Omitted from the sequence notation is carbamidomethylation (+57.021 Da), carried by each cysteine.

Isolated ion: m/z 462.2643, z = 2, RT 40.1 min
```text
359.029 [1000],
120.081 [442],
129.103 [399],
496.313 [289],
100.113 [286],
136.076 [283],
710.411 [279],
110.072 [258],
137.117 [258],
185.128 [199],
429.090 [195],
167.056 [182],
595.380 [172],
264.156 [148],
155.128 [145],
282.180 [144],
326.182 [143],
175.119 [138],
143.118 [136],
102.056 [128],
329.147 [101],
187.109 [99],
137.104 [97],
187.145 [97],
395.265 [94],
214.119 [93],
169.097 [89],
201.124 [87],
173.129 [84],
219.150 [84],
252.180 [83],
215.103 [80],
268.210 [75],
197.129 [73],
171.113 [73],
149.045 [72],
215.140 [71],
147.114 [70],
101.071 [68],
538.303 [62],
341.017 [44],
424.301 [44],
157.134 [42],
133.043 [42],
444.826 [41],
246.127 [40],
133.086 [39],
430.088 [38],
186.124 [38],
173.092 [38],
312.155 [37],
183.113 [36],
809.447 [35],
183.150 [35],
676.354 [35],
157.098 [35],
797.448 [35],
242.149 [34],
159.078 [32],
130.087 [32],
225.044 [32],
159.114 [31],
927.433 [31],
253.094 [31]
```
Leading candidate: GGVDVTLPR[+10.0083]
Probability: 0.99
PTMs: a heavy SILAC label on R9; Elemental formula: C33[13C]6H68N8[15N]4O13; Theoretical neutral mass: 922.5111 Da; Intensity explained: 18%; Backbone bonds with an ion: 6 of 8; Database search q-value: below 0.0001; Protein match: Neuroblast differentiation-associated protein AHNAK (AHNAK, Q09666); Position in protein: 585-593; Order not shown by the fragments: G1-V3
Annotation: 185.13 [y1], 186.12 [a3], 214.12 [b3], 282.18 [y2], 329.15 [b4], 395.27 [y3], 496.31 [y4], 595.38 [y5], 710.41 [y6]

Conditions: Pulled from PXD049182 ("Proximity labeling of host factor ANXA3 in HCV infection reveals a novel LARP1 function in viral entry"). The digestion used trypsin. Acquired on Q Exactive with HCD.